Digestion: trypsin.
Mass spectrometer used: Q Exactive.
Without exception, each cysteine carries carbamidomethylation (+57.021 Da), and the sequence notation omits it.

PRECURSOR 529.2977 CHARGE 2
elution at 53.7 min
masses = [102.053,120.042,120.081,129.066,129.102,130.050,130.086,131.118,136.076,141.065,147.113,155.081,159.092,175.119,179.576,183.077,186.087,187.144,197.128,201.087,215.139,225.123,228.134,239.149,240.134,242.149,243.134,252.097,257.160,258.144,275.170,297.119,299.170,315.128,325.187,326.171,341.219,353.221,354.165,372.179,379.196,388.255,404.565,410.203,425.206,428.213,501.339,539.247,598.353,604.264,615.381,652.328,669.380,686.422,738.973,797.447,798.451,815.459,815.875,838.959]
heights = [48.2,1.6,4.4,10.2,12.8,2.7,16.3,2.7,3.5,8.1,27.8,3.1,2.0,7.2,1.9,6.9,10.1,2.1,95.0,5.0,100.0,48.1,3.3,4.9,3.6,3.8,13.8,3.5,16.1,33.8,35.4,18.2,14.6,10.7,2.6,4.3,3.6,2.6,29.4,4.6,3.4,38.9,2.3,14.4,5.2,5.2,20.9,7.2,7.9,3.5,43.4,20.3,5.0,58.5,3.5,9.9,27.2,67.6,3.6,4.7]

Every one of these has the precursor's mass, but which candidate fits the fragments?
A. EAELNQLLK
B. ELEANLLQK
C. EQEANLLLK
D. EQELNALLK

ELEANLLQK, option B. In terms of matched b and y ions, the counts are 4 for A, 9 for B, 1 for C and 1 for D.

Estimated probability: 0.99
Peak labels:
m/z 102.053: a1
m/z 129.102: y1-18
m/z 130.086: y1-17
m/z 147.113: y1
m/z 183.077: internal EA-18
m/z 186.087: internal AN
m/z 201.087: internal EA
m/z 215.139: a2
m/z 225.123: b2-18
m/z 228.134: internal NL
m/z 242.149: internal LQ
m/z 243.134: b2
m/z 257.160: y2-18
m/z 258.144: y2-17
m/z 275.170: y2
m/z 297.119: internal EAN-18
m/z 299.170: internal ANL
m/z 315.128: internal EAN
m/z 341.219: internal NLL
m/z 354.165: b3-18
m/z 372.179: b3
m/z 388.255: y3
m/z 425.206: b4-18
m/z 428.213: internal LEAN
m/z 501.339: y4
m/z 539.247: b5-18
m/z 598.353: y5-17
m/z 615.381: y5
m/z 652.328: b6-18
m/z 686.422: y6
m/z 797.447: y7-18
m/z 815.459: y7